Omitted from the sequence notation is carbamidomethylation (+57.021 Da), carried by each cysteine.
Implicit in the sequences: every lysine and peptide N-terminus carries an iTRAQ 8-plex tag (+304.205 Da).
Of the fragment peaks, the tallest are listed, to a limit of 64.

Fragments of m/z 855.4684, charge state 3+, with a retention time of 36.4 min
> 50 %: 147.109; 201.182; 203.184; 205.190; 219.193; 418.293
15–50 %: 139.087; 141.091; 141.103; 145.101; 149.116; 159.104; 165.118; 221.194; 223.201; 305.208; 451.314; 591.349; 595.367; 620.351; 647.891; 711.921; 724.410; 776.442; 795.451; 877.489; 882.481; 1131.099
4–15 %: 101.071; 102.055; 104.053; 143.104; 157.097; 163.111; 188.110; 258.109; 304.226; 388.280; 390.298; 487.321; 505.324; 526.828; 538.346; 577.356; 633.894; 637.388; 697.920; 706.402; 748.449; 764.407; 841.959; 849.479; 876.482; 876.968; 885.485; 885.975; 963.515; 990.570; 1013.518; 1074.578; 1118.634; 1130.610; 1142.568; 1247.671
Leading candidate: ISDKELQEMSAEGSK [secure, 99%]
Molecular formula: C88[13C]21H186N27[15N]3O37S
Calculated mass: 2563.3931 Da
Precursor mass error: -3.8 ppm
Protein: Clusterin (LOC102182127, A0A452E2Y0)
Protein's organism: Capra hircus
Precursor neutral mass: 2563.383 Da
Stretches of unproven order: none
Annotation:
101.071	imm(Q)
102.055	imm(E)
104.053	imm(M)
258.109	internal-AEG
305.208	cleaved tag
390.298	a1
418.293	b1
451.314	y1
487.321	b2-H2O
505.324	b2
526.828	b4^2
538.346	y2
577.356	y3-H2O
591.349	b5^2
595.367	y3
620.351	b3
647.891	b6^2
706.402	y4-H2O
711.921	b7^2
724.410	y4
764.407	internal-SDKE
776.442	b8^2
795.451	y5
841.959	b9^2
876.482	b10-H2O^2
876.968	b10-NH3^2
882.481	y6
885.485	b10^2
1013.518	y7
1142.568	y8

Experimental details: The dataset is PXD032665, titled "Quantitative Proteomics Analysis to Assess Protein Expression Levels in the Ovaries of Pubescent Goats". Organism(s): Capra hircus. Experimental condition: strain: Anhui white goat; material: ovary; itraq mix: prepubertal and pubertal ovaries. Digest: trypsin. MS/MS acquired on Q Exactive HF.